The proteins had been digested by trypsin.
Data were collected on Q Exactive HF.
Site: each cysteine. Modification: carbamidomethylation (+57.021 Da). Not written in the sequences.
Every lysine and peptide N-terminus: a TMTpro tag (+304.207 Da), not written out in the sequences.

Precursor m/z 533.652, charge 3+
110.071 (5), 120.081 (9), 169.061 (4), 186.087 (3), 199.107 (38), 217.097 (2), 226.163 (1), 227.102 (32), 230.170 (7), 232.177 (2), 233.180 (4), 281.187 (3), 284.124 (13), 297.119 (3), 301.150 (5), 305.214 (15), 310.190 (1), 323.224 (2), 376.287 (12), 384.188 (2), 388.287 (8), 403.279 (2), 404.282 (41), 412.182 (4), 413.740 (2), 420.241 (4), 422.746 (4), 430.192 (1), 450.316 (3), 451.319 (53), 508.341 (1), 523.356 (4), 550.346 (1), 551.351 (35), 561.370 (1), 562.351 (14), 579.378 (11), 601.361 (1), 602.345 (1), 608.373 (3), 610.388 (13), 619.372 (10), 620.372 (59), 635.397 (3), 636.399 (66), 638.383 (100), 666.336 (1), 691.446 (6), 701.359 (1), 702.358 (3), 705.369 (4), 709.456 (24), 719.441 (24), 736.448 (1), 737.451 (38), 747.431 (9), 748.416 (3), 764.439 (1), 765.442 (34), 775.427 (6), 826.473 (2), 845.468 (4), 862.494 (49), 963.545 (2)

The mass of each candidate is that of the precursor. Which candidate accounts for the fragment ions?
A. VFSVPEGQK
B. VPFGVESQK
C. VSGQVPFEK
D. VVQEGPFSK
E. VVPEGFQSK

VFSVPEGQK, listed as A. b and y ions that find a matching peak: 11 for A, 4 for B, 3 for C, 3 for D and 3 for E.

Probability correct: 99%
What each peak is: Imm-F = 120.081 | internal-GQ = 186.087 | internal-PE-CO = 199.107 | y1 2+ = 226.163 | internal-PE = 227.102 | internal-PEG = 284.124 | tag ion = 305.214 | y3-NH3 2+ = 310.190 | a1 = 376.287 | b1 = 404.282 | internal-PEGQ = 412.182 | y5-H2O 2+ = 422.746 | y1 = 451.319 | a2 = 523.356 | b2 = 551.351 | y2-H2O = 561.370 | y2-NH3 = 562.351 | y2 = 579.378 | a3 = 610.388 | y3-NH3 = 619.372 | b3-H2O = 620.372 | y3 = 636.399 | b3 = 638.383 | a4 = 709.456 | b4-H2O = 719.441 | b4 = 737.451 | y4-H2O = 747.431 | y4-NH3 = 748.416 | y4 = 765.442 | y5-NH3 = 845.468 | y5 = 862.494 | b6 = 963.545